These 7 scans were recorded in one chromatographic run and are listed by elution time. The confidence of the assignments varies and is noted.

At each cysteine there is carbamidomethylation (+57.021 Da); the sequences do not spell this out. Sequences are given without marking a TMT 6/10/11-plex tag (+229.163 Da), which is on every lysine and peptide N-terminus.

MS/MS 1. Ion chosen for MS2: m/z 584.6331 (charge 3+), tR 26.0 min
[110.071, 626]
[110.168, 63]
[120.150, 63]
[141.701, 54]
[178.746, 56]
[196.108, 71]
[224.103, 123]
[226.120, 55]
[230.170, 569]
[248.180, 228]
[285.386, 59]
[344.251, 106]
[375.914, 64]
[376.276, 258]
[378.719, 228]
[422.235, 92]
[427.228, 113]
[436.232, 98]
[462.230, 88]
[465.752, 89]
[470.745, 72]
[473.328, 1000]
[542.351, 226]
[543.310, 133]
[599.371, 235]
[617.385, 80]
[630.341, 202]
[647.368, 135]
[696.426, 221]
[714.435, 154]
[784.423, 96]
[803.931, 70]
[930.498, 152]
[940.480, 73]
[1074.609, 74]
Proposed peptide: RSSSHSS(ph)PGSPK, probability 85%; alternatively RSSSHS(ph)SPGSPK, probability 10%
Protein's organism: Homo sapiens
Assignments, assuming the first:
[110.071, 626] = immonium H
[110.168, 63] = n/a
[120.150, 63] = n/a
[141.701, 54] = n/a
[178.746, 56] = n/a
[196.108, 71] = n/a
[224.103, 123] = n/a
[226.120, 55] = n/a
[230.170, 569] = tag ion
[248.180, 228] = n/a
[285.386, 59] = n/a
[344.251, 106] = n/a
[375.914, 64] = n/a
[376.276, 258] = y1
[378.719, 228] = n/a
[422.235, 92] = n/a
[427.228, 113] = b6-H2O²⁺
[436.232, 98] = b6²⁺
[462.230, 88] = n/a
[465.752, 89] = n/a
[470.745, 72] = b7-H3PO4²⁺
[473.328, 1000] = y2
[542.351, 226] = y3-H2O
[543.310, 133] = b3-NH3
[599.371, 235] = y4-H2O
[617.385, 80] = y4
[630.341, 202] = b4-NH3
[647.368, 135] = b4
[696.426, 221] = y5-H2O
[714.435, 154] = y5
[784.423, 96] = b5
[803.931, 70] = n/a
[930.498, 152] = n/a
[940.480, 73] = b7-H3PO4
[1074.609, 74] = n/a

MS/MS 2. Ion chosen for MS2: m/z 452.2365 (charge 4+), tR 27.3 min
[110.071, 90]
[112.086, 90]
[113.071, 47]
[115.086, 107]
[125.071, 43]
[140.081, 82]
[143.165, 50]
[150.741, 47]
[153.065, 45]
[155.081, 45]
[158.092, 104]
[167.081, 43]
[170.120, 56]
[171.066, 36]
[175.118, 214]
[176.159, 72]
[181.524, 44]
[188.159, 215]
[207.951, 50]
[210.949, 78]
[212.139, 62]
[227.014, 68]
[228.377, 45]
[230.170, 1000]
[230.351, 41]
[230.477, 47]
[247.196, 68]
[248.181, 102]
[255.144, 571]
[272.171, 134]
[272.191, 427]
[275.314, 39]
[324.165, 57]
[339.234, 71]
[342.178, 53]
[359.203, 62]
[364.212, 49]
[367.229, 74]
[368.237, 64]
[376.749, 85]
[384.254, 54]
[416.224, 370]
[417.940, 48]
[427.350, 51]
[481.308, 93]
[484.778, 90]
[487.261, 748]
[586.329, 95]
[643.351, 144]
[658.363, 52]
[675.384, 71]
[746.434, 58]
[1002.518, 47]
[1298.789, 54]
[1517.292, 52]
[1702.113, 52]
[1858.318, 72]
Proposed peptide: unassigned

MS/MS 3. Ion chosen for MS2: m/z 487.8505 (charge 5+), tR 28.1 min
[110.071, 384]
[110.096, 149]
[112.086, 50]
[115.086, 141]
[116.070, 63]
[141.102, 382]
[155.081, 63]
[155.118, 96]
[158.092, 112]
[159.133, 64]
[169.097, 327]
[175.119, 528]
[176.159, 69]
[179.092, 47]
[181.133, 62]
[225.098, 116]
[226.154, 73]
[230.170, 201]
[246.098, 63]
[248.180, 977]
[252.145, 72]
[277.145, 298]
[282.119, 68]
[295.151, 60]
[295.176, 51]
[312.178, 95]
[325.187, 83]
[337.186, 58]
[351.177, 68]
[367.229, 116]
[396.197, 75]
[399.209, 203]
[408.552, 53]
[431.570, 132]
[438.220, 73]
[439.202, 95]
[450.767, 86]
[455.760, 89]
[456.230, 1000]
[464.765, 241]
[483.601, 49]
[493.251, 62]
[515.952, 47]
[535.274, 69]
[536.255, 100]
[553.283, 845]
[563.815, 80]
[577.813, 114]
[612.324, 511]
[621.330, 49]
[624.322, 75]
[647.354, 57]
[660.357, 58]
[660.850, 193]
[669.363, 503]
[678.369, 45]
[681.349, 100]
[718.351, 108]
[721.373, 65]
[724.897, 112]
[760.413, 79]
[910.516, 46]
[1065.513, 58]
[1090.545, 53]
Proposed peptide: HASSS(ph)PESPKPAPAPGSHR, probability 45%; alternatively HASSSPES(ph)PKPAPAPGSHR, probability 45%; alternatively HAS(ph)SSPESPKPAPAPGSHR, probability 5%; alternatively HASS(ph)SPESPKPAPAPGSHR, probability 5%
Protein's organism: Homo sapiens
Assignments, assuming the first:
[110.071, 384] = immonium H
[110.096, 149] = n/a
[112.086, 50] = immonium R-NH3
[115.086, 141] = n/a
[116.070, 63] = n/a
[141.102, 382] = int. PA-CO
[155.081, 63] = int. PG
[155.118, 96] = n/a
[158.092, 112] = y1-NH3
[159.133, 64] = n/a
[169.097, 327] = int. PA
[175.119, 528] = y1
[176.159, 69] = n/a
[179.092, 47] = n/a
[181.133, 62] = n/a
[225.098, 116] = int. SH
[226.154, 73] = n/a
[230.170, 201] = tag ion
[246.098, 63] = n/a
[248.180, 977] = n/a
[252.145, 72] = n/a
[277.145, 298] = y5²⁺
[282.119, 68] = int. GSH
[295.151, 60] = y2-NH3
[295.176, 51] = n/a
[312.178, 95] = y2
[325.187, 83] = n/a
[337.186, 58] = int. PAPA
[351.177, 68] = n/a
[367.229, 116] = b1
[396.197, 75] = n/a
[399.209, 203] = y3
[408.552, 53] = n/a
[431.570, 132] = n/a
[438.220, 73] = y4-H2O
[439.202, 95] = y4-NH3
[450.767, 86] = n/a
[455.760, 89] = n/a
[456.230, 1000] = y4
[464.765, 241] = n/a
[483.601, 49] = n/a
[493.251, 62] = n/a
[515.952, 47] = n/a
[535.274, 69] = y5-H2O
[536.255, 100] = y5-NH3
[553.283, 845] = y5
[563.815, 80] = n/a
[577.813, 114] = n/a
[612.324, 511] = b4
[621.330, 49] = n/a
[624.322, 75] = y6
[647.354, 57] = n/a
[660.357, 58] = n/a
[660.850, 193] = n/a
[669.363, 503] = n/a
[678.369, 45] = n/a
[681.349, 100] = b5-H3PO4
[718.351, 108] = n/a
[721.373, 65] = y7
[724.897, 112] = b10-H3PO4²⁺
[760.413, 79] = n/a
[910.516, 46] = n/a
[1065.513, 58] = n/a
[1090.545, 53] = n/a

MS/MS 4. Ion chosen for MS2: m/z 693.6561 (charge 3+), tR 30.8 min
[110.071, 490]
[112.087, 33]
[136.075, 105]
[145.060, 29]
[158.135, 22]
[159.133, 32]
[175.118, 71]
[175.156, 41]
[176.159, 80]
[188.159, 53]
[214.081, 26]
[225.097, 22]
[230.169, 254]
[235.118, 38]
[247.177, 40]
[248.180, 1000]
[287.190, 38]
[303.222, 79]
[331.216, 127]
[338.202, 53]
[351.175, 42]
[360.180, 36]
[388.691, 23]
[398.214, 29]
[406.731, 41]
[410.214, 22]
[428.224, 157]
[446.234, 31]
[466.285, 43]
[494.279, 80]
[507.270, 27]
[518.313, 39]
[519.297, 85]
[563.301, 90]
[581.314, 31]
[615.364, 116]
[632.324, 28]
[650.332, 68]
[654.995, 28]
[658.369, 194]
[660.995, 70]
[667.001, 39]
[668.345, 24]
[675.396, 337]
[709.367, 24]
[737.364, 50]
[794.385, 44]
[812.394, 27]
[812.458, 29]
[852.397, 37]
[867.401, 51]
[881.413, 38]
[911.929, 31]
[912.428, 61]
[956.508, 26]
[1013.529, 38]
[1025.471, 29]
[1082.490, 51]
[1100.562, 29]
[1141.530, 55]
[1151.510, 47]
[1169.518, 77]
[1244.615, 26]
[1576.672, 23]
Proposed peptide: no confident match

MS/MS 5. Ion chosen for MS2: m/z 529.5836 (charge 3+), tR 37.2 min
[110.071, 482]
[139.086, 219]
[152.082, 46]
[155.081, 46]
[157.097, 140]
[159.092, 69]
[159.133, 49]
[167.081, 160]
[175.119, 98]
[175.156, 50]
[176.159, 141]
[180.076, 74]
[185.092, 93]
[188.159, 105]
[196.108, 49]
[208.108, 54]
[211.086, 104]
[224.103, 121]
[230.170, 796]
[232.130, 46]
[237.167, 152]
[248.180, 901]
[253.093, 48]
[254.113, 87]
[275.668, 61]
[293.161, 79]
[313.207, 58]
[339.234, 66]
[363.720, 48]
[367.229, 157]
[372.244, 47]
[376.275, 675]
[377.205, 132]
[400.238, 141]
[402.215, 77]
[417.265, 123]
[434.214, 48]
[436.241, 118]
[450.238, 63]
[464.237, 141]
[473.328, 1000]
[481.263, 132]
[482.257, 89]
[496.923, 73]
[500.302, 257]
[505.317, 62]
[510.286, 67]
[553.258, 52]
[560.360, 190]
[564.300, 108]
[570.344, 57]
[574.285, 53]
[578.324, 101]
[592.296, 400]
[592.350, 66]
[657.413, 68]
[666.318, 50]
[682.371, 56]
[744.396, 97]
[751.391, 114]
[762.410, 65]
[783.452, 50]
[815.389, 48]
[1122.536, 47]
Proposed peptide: unidentified

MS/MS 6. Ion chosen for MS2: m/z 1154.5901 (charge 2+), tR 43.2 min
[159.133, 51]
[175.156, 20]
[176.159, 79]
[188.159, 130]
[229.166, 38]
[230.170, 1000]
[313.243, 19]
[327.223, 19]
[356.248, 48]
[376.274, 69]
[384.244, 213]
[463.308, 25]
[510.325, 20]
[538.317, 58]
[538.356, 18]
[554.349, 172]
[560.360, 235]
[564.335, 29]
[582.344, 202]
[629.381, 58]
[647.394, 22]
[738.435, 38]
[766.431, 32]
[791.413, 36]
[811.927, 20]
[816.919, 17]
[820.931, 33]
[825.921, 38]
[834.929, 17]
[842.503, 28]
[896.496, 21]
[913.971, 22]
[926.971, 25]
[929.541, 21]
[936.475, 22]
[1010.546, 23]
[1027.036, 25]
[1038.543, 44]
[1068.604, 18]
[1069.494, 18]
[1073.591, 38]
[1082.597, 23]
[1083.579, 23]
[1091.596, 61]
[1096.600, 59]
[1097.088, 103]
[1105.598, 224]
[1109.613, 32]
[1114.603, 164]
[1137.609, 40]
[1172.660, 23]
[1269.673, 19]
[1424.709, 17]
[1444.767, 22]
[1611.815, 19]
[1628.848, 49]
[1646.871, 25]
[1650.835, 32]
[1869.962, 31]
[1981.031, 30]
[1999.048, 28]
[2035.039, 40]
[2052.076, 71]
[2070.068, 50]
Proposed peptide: PGPTPSGTNVGSSGRS(ph)PSK, probability 98%
Protein's organism: Homo sapiens
Assignments:
[159.133, 51] = n/a
[175.156, 20] = n/a
[176.159, 79] = n/a
[188.159, 130] = n/a
[229.166, 38] = n/a
[230.170, 1000] = tag ion
[313.243, 19] = n/a
[327.223, 19] = b1
[356.248, 48] = a2
[376.274, 69] = y1
[384.244, 213] = b2
[463.308, 25] = y2
[510.325, 20] = n/a
[538.317, 58] = n/a
[538.356, 18] = n/a
[554.349, 172] = a4
[560.360, 235] = y3
[564.335, 29] = b4-H2O
[582.344, 202] = b4
[629.381, 58] = y4-H3PO4
[647.394, 22] = n/a
[738.435, 38] = a6
[766.431, 32] = b6
[791.413, 36] = b15²⁺
[811.927, 20] = n/a
[816.919, 17] = n/a
[820.931, 33] = n/a
[825.921, 38] = b16-H3PO4²⁺
[834.929, 17] = n/a
[842.503, 28] = y6-H3PO4
[896.496, 21] = n/a
[913.971, 22] = n/a
[926.971, 25] = n/a
[929.541, 21] = y7-H3PO4
[936.475, 22] = n/a
[1010.546, 23] = a9
[1027.036, 25] = n/a
[1038.543, 44] = b9
[1068.604, 18] = n/a
[1069.494, 18] = n/a
[1073.591, 38] = y9-H3PO4
[1082.597, 23] = n/a
[1083.579, 23] = n/a
[1091.596, 61] = n/a
[1096.600, 59] = n/a
[1097.088, 103] = n/a
[1105.598, 224] = prec-H3PO4²⁺
[1109.613, 32] = a10
[1114.603, 164] = n/a
[1137.609, 40] = b10
[1172.660, 23] = y10-H3PO4
[1269.673, 19] = n/a
[1424.709, 17] = n/a
[1444.767, 22] = y13-H3PO4
[1611.815, 19] = n/a
[1628.848, 49] = y15-H3PO4
[1646.871, 25] = n/a
[1650.835, 32] = b16-H3PO4
[1869.962, 31] = n/a
[1981.031, 30] = n/a
[1999.048, 28] = n/a
[2035.039, 40] = n/a
[2052.076, 71] = n/a
[2070.068, 50] = n/a

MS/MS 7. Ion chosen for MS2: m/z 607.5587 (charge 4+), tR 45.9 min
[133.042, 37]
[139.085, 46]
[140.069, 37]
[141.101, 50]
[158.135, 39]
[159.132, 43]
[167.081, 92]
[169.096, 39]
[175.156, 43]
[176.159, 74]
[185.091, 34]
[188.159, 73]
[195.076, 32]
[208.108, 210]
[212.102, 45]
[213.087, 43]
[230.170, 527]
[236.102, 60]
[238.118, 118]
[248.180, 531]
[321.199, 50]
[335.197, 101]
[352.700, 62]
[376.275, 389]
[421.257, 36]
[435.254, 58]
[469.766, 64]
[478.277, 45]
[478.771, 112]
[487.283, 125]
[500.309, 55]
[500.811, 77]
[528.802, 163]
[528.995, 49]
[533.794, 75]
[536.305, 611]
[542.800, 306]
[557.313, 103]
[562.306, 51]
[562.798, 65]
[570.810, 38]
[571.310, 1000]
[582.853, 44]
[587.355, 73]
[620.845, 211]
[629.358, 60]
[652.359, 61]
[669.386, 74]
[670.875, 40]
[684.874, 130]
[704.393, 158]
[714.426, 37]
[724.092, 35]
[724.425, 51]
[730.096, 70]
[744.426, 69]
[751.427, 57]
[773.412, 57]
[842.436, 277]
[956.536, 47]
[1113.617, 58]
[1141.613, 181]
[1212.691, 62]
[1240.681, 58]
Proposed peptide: RGPEVTSQGVQTSS(ph)PACK, probability 80%; alternatively RGPEVTSQGVQTS(ph)SPACK, probability 10%; alternatively RGPEVTSQGVQT(ph)SSPACK, probability 10%
Protein's organism: Homo sapiens
Assignments, assuming the first:
[133.042, 37] = immonium C(cam)
[139.085, 46] = n/a
[140.069, 37] = n/a
[141.101, 50] = int. PA-CO
[158.135, 39] = n/a
[159.132, 43] = n/a
[167.081, 92] = n/a
[169.096, 39] = int. PA
[175.156, 43] = n/a
[176.159, 74] = n/a
[185.091, 34] = n/a
[188.159, 73] = n/a
[195.076, 32] = n/a
[208.108, 210] = n/a
[212.102, 45] = n/a
[213.087, 43] = n/a
[230.170, 527] = tag ion
[236.102, 60] = n/a
[238.118, 118] = n/a
[248.180, 531] = n/a
[321.199, 50] = n/a
[335.197, 101] = b4²⁺
[352.700, 62] = y4²⁺
[376.275, 389] = y1
[421.257, 36] = n/a
[435.254, 58] = b6²⁺
[469.766, 64] = b7-H2O²⁺
[478.277, 45] = n/a
[478.771, 112] = b7²⁺
[487.283, 125] = n/a
[500.309, 55] = n/a
[500.811, 77] = n/a
[528.802, 163] = n/a
[528.995, 49] = n/a
[533.794, 75] = b8-H2O²⁺
[536.305, 611] = y2
[542.800, 306] = b8²⁺
[557.313, 103] = n/a
[562.306, 51] = b9-H2O²⁺
[562.798, 65] = b9-NH3²⁺
[570.810, 38] = n/a
[571.310, 1000] = b9²⁺
[582.853, 44] = n/a
[587.355, 73] = n/a
[620.845, 211] = b10²⁺
[629.358, 60] = n/a
[652.359, 61] = b4-NH3
[669.386, 74] = b4
[670.875, 40] = n/a
[684.874, 130] = b11²⁺
[704.393, 158] = y4
[714.426, 37] = n/a
[724.092, 35] = n/a
[724.425, 51] = n/a
[730.096, 70] = n/a
[744.426, 69] = n/a
[751.427, 57] = b5-NH3
[773.412, 57] = y5-H3PO4
[842.436, 277] = n/a
[956.536, 47] = b7
[1113.617, 58] = a9
[1141.613, 181] = b9
[1212.691, 62] = a10
[1240.681, 58] = b10

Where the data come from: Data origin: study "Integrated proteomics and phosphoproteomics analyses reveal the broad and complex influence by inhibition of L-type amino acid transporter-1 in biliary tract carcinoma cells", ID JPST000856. The sample comes from Homo sapiens. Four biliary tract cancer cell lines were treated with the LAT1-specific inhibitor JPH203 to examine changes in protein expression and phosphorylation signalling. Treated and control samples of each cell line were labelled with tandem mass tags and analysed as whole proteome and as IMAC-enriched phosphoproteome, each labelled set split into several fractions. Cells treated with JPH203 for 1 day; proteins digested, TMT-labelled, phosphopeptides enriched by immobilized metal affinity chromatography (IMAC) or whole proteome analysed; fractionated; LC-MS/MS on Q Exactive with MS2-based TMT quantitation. Recorded for this sample: strain: KKU-100; material: biliary tract cancer cells; extract: IMAC phosphopeptide enrichment. Peptides were generated by digestion with trypsin. Recorded on Q Exactive.